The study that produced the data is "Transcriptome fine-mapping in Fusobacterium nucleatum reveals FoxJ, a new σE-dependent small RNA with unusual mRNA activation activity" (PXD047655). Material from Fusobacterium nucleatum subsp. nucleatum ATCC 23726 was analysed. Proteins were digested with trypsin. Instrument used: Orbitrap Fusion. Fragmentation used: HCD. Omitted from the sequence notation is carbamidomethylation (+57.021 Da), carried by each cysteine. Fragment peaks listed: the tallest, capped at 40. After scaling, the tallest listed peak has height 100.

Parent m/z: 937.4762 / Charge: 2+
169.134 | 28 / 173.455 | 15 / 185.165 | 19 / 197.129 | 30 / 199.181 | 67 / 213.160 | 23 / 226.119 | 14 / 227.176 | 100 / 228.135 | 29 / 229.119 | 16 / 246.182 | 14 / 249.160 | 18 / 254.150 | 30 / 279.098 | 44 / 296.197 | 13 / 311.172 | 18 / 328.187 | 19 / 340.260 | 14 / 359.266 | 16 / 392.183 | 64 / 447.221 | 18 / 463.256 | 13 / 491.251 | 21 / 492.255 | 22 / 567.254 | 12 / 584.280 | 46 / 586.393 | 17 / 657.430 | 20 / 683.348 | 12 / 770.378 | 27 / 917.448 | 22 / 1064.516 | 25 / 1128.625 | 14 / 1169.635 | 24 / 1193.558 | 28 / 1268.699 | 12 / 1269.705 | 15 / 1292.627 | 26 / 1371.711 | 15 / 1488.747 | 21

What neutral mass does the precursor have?
M = (m/z − 1.00728) × 2 = 1872.938 Da.

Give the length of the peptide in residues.
Length: 17 residues.

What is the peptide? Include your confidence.
GTINPVVEFFSVHNGEK
Probability: 99%

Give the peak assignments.
254.150 [b3-H2O], 296.197 [int. PVV], 311.172 [int. NPV], 328.187 [int. VVE], 447.221 [y4], 567.254 [y5-NH3], 584.280 [y5], 683.348 [y6], 770.378 [y7], 917.448 [y8], 1064.516 [y9], 1193.558 [y10], 1292.627 [y11], 1488.747 [y13]

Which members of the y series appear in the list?
y4, y5, y6, y7, y8, y9, y10, y11 and y13.

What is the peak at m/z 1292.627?
The peak at m/z 1292.627 comes from y11, that is, the last 11 residues (VEFFSVHNGEK), charge 1+.

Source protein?
DUF4198 domain-containing protein (HMPREF0397_1623, D5REI8), residues 65 to 81.